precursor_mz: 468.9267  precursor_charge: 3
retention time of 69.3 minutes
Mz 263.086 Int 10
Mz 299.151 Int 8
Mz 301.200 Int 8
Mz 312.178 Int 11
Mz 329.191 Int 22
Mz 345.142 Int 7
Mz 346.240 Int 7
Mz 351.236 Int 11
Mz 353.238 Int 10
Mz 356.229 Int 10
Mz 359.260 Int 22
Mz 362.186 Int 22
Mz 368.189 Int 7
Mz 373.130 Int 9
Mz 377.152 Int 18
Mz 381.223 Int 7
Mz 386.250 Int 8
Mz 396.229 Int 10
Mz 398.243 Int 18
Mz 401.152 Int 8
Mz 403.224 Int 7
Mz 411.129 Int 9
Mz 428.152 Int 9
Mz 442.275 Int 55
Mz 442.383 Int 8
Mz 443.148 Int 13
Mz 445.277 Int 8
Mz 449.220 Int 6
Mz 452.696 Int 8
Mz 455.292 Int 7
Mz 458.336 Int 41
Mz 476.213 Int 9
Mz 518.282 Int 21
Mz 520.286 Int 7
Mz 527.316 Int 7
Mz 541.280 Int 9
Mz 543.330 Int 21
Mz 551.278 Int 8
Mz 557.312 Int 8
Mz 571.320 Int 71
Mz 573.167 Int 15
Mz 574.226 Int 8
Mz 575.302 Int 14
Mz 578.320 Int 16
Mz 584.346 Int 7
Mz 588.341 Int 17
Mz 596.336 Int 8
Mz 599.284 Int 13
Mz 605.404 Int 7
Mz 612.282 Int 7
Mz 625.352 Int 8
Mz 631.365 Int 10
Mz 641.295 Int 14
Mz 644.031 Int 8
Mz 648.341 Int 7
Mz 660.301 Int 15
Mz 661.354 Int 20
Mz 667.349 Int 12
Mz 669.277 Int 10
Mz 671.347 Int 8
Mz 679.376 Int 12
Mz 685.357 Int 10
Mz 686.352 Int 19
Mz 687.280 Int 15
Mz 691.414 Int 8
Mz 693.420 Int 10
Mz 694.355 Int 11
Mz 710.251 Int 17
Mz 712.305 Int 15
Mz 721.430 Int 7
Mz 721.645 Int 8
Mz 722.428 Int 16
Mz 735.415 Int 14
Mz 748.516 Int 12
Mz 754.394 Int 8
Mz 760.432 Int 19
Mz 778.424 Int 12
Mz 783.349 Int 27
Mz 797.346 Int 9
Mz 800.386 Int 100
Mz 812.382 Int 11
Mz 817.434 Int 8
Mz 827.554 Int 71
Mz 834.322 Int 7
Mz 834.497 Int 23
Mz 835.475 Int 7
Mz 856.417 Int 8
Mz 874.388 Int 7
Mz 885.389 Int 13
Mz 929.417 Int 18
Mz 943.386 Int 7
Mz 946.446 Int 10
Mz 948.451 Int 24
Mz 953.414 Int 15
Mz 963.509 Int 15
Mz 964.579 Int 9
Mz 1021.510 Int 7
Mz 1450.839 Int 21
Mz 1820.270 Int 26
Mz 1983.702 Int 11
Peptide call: RATLENDFVVLK
Estimated probability: 90%
Modifications: none
Molecular formula: C63H105N17O19
Error: -13.5 ppm
Cleavages seen: 7 of 11
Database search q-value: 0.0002
Observed mass: 1403.758 Da
Residues whose order the peaks leave open: R1-T3, V10-K12
Marked peaks:
  800.386 b(7)
  571.320 b(5)
  442.275 b(4)
  458.336 y(4)
  783.349 b(7)-NH3
  329.191 b(3)
  359.260 y(3)
  963.509 y(8)
  667.349 b(6)-H2O
  685.357 b(6)
  476.213 internal-NDFV
  817.434 y(7)-NH3
  301.200 a(3)
  605.404 y(5)

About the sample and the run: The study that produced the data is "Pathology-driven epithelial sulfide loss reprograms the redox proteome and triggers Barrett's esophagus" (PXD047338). The sample under study is from Homo sapiens. Recorded for this sample: material: esophageal biopsy. Digestion protease: trypsin. The mass spectrometer used for acquisition was timsTOF Pro 2.